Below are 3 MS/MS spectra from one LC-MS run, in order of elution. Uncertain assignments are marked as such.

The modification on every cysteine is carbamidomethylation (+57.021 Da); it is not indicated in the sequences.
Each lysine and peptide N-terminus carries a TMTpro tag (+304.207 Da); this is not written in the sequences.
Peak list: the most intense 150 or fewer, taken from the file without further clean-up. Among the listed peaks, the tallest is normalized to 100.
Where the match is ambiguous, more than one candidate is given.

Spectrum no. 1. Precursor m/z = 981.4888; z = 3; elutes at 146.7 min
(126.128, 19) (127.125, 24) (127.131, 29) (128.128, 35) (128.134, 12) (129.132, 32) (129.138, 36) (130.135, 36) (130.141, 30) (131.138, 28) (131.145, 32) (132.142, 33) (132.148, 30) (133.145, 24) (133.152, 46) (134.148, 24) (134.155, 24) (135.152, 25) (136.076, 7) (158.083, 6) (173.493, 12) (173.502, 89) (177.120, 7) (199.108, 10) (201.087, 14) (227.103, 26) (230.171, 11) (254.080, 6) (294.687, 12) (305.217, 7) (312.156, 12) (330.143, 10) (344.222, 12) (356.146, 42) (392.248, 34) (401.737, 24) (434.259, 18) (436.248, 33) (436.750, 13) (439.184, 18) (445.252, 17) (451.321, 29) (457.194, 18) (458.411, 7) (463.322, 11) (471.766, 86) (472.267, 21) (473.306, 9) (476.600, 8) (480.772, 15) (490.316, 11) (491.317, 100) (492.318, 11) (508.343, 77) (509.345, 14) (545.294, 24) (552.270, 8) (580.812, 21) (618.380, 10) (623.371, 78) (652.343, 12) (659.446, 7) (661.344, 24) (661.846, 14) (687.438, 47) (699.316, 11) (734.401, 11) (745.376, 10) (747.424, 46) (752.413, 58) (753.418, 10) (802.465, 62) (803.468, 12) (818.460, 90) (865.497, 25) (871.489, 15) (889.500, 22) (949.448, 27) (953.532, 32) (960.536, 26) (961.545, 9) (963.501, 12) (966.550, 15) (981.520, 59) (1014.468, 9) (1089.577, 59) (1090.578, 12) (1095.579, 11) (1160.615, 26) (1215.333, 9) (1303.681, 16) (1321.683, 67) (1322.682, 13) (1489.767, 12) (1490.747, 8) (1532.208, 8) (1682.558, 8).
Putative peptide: SVPVDSAEAQSGGMPEETLEN[+0.9840]GK picked at isotope +1
Estimated confidence: highly likely, 90%
Other candidates: -
Peak labels: reporter ion at 126.128; reporter ion at 127.125; reporter ion at 127.131; reporter ion at 128.128; reporter ion at 128.134; reporter ion at 129.132; reporter ion at 129.138; reporter ion at 130.135; reporter ion at 130.141; reporter ion at 131.138; reporter ion at 131.145; reporter ion at 132.142; reporter ion at 132.148; reporter ion at 133.145; reporter ion at 133.152; reporter ion at 134.148; reporter ion at 134.155; reporter ion at 135.152; int(PE-CO) at 199.108; int(AE) at 201.087; int(PE) at 227.103; tag ion at 305.217; int(PVD) at 312.156; int(QSGG) at 330.143; int(PEE) at 356.146; b1+ at 392.248; y1+ at 451.321; int(PEET) at 457.194; a2+ at 463.322; b2-H2O+ at 473.306; b2+ at 491.317; b2+ M+1 at 492.318; y2+ at 508.343; y2+ M+1 at 509.345; y3+ at 623.371; y9-H2O++ at 652.343; a4+ at 659.446; y9++ at 661.344; y9++ M+1 at 661.846; b4+ at 687.438; y4-H2O+ at 734.401; y4+ at 752.413; y4+ M+1 at 753.418; b5+ at 802.465; b5+ M+1 at 803.468; y5+ at 865.497; b6-H2O+ at 871.489; b6+ at 889.500; b7+ at 960.536; b7+ M+1 at 961.545; y6+ at 966.550; b8+ at 1089.577; b8+ M+1 at 1090.578; y7+ at 1095.579; b9+ at 1160.615; y9-H2O+ at 1303.681; y9+ at 1321.683; y9+ M+1 at 1322.682

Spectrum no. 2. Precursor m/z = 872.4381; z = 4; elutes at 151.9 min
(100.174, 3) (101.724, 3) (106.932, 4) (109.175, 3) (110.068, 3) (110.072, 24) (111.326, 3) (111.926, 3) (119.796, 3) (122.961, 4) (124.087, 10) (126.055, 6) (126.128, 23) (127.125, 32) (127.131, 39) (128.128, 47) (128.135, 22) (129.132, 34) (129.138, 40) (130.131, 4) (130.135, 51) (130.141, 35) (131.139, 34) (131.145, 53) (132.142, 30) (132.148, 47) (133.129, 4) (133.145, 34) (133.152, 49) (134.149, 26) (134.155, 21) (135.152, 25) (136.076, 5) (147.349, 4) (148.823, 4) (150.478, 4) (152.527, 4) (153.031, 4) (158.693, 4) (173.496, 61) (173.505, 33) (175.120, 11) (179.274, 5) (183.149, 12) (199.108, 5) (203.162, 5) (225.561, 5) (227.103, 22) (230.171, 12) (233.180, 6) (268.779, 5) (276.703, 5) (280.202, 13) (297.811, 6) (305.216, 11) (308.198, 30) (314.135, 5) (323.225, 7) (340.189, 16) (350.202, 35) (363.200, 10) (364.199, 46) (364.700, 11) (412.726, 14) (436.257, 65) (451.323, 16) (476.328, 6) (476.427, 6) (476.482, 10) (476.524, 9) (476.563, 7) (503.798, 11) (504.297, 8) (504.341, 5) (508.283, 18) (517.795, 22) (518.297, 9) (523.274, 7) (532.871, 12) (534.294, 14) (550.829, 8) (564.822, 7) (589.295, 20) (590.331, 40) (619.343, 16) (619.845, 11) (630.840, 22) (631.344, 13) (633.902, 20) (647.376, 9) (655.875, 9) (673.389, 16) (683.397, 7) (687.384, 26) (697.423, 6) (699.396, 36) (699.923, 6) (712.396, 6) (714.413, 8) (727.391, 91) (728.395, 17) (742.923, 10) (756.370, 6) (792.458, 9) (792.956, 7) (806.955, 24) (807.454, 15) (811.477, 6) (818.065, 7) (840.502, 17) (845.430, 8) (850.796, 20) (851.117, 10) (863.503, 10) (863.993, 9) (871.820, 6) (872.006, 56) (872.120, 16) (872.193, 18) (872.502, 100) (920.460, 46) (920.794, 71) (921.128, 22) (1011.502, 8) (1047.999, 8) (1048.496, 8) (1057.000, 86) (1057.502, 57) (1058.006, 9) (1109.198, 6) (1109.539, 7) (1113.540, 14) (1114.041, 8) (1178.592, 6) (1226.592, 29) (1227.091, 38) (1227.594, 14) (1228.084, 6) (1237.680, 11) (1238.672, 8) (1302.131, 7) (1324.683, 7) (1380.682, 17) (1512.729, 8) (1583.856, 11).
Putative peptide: MPGHPPLPEIPSEMGVCDSEKPESTR picked at isotope +1
Estimated confidence: highly likely, 90%
Other candidates: -
Peak labels: imm. H at 110.072; reporter ion at 126.128; reporter ion at 127.125; reporter ion at 127.131; reporter ion at 128.128; reporter ion at 128.135; reporter ion at 129.132; reporter ion at 129.138; reporter ion at 130.131; reporter ion at 130.135; reporter ion at 130.141; reporter ion at 131.139; reporter ion at 131.145; reporter ion at 132.142; reporter ion at 132.148; reporter ion at 133.145; reporter ion at 133.152; reporter ion at 134.149; reporter ion at 134.155; reporter ion at 135.152; y1+ at 175.120; int(PE-CO) at 199.108; int(PE) at 227.103; tag ion at 305.216; int(PPL) at 308.198; int(PSE) at 314.135; int(LPE) at 340.189; y3+ at 363.200; b4++ at 364.199; b4++ M+1 at 364.700; b5++ at 412.726; b1+ at 436.257; b7++ at 517.795; b7++ M+1 at 518.297; int(PPLPE) at 534.294; y5+ at 589.295; b3+ at 590.331; y8++ at 619.343; y8++ M+1 at 619.845; b9++ at 630.840; b9++ M+1 at 631.344; int(PPLPEI) at 647.376; b10++ at 687.384; a4+ at 699.396; b4+ at 727.391; b4+ M+1 at 728.395; y19+++ at 818.065; prec++++ at 872.193; y22+++ at 920.460; y22+++ M+1 at 920.794; y22+++ M+2 at 921.128; y16-H2O++ at 1047.999; y16-H2O++ M+1 at 1048.496; y16++ at 1057.000; y16++ M+1 at 1057.502; y16++ M+2 at 1058.006; y17++ at 1113.540; y17++ M+1 at 1114.041; y19++ at 1226.592; y19++ M+1 at 1227.091; y19++ M+2 at 1227.594; y8+ at 1237.680; y10+ at 1512.729

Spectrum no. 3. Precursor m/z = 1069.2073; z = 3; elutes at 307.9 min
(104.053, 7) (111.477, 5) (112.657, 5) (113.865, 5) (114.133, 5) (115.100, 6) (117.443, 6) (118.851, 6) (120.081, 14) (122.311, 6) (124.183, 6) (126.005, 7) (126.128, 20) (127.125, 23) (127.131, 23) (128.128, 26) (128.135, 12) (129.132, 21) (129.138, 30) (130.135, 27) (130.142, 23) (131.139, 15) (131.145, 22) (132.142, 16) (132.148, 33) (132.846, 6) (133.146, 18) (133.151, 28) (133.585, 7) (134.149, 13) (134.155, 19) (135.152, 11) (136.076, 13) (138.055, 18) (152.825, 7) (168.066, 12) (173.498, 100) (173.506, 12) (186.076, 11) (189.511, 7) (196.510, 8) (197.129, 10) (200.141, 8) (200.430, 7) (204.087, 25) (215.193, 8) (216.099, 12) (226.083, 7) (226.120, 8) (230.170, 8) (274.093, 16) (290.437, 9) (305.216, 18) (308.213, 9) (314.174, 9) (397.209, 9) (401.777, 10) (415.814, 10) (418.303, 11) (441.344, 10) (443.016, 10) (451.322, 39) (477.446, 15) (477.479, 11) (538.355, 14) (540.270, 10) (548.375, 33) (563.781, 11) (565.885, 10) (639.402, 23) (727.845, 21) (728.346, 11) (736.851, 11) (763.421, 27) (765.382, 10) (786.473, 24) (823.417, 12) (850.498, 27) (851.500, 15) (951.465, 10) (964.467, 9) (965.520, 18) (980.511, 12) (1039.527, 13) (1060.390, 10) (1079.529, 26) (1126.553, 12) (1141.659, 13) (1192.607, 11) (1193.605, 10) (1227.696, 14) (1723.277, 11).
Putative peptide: TIEDFESMNTYLQ[+0.9840]TSPASVFTSK
Estimated confidence: about even, 40%
Other candidates: TIEDFESMN[+0.9840]TYLQTSPASVFTSK - less likely, 25%; TIEDFESMNTYLQTSPASVFTSK picked at isotope +1 - less likely, 25%
The 1 Da shift has two readings: isotope or deamidation.
Peak labels, assuming the first: imm. M at 104.053; imm. F at 120.081; reporter ion at 126.128; reporter ion at 127.125; reporter ion at 127.131; reporter ion at 128.128; reporter ion at 128.135; reporter ion at 129.132; reporter ion at 129.138; reporter ion at 130.135; reporter ion at 130.142; reporter ion at 131.139; reporter ion at 131.145; reporter ion at 132.142; reporter ion at 132.148; reporter ion at 133.146; reporter ion at 133.151; reporter ion at 134.149; reporter ion at 134.155; reporter ion at 135.152; imm. Y at 136.076; tag ion at 305.216; y1+ at 451.322; y2+ at 538.355; y3+ at 639.402; b4+ at 763.421; y4+ at 786.473; b6+ at 1039.527; b7+ at 1126.553; y9+ at 1227.696

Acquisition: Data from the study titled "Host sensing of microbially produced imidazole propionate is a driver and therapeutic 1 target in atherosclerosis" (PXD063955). The sample analysed here came from Mus musculus. The study tests whether the microbial metabolite imidazole propionate (ImP) drives atherosclerosis through the imidazoline-1 receptor in myeloid cells. Mouse bone marrow-derived macrophages and embryonic fibroblasts were treated in vitro with or without ImP (10 µM), with or without the receptor antagonist AGN192403, for 3 h, then analysed by proteomics and phosphoproteomics. Peptides were generated by digestion with trypsin. The spectra come from Orbitrap Fusion, and fragmentation was by HCD.